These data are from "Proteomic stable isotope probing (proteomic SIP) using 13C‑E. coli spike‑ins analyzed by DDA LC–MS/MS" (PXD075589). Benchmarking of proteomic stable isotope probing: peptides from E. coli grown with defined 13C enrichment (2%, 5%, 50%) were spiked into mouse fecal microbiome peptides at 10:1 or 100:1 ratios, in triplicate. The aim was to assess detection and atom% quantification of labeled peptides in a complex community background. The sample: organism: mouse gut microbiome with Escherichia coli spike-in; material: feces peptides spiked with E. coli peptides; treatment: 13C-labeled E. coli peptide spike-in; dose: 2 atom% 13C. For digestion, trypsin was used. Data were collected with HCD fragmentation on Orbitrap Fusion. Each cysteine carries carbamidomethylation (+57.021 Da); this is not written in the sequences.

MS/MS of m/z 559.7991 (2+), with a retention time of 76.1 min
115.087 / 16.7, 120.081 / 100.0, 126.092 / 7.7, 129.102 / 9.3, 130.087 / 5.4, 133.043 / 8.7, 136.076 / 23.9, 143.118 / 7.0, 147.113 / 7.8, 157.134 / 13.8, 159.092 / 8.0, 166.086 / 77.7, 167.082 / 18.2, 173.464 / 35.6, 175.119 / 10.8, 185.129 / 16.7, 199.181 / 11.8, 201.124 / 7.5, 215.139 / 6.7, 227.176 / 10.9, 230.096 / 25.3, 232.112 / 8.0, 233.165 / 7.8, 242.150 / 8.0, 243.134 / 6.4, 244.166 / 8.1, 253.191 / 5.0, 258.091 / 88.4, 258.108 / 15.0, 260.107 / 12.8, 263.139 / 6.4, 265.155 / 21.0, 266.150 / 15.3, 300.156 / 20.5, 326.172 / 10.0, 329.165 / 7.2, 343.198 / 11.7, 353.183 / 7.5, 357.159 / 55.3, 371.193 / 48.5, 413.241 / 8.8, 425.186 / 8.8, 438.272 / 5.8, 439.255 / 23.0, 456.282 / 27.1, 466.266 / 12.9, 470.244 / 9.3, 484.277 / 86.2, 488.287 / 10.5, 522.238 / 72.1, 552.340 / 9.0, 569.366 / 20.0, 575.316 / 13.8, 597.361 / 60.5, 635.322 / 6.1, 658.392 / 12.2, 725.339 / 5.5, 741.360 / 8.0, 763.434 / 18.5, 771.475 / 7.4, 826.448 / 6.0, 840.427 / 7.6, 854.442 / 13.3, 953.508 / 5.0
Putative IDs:
1. IAGELLPCVF	very strong
Mods: only the fixed ones | Calculated mass: 1117.5842 Da | Precursor mass error: -0.5 ppm | Explained intensity: 73% | Bonds covered: 8 of 9 | Measured neutral mass: 1117.584 Da | Peptide ends: one end was not made by the enzyme
Fragment assignments:
115.087 / 16.7 [unknown], 120.081 / 100.0 [imm. F], 126.092 / 7.7 [unknown], 129.102 / 9.3 [unknown], 130.087 / 5.4 [unknown], 133.043 / 8.7 [imm. C(cam)], 136.076 / 23.9 [unknown], 143.118 / 7.0 [unknown], 147.113 / 7.8 [unknown], 157.134 / 13.8 [a2], 159.092 / 8.0 [unknown], 166.086 / 77.7 [y1], 167.082 / 18.2 [unknown], 173.464 / 35.6 [unknown], 175.119 / 10.8 [unknown], 185.129 / 16.7 [b2], 199.181 / 11.8 [int(LL-CO)], 201.124 / 7.5 [unknown], 215.139 / 6.7 [int(EL-CO)], 227.176 / 10.9 [int(LL)], 230.096 / 25.3 [int(PC-CO)], 232.112 / 8.0 [int(CV-CO)], 233.165 / 7.8 [unknown], 242.150 / 8.0 [b3], 243.134 / 6.4 [int(EL)], 244.166 / 8.1 [unknown], 253.191 / 5.0 [unknown], 258.091 / 88.4 [int(PC)], 258.108 / 15.0 [int(AGE)], 260.107 / 12.8 [int(CV)], 263.139 / 6.4 [unknown], 265.155 / 21.0 [y2], 266.150 / 15.3 [unknown], 300.156 / 20.5 [int(GEL)], 326.172 / 10.0 [unknown], 329.165 / 7.2 [unknown], 343.198 / 11.7 [a4], 353.183 / 7.5 [b4-H2O], 357.159 / 55.3 [int(PCV)], 371.193 / 48.5 [b4], 413.241 / 8.8 [int(GELL)], 425.186 / 8.8 [y3], 438.272 / 5.8 [unknown], 439.255 / 23.0 [unknown], 456.282 / 27.1 [a5], 466.266 / 12.9 [b5-H2O], 470.244 / 9.3 [int(LPCV)], 484.277 / 86.2 [b5], 488.287 / 10.5 [unknown], 522.238 / 72.1 [y4], 552.340 / 9.0 [unknown], 569.366 / 20.0 [a6], 575.316 / 13.8 [unknown], 597.361 / 60.5 [b6], 635.322 / 6.1 [y5], 658.392 / 12.2 [unknown], 725.339 / 5.5 [unknown], 741.360 / 8.0 [unknown], 763.434 / 18.5 [unknown], 771.475 / 7.4 [unknown], 826.448 / 6.0 [a8], 840.427 / 7.6 [unknown], 854.442 / 13.3 [b8], 953.508 / 5.0 [b9]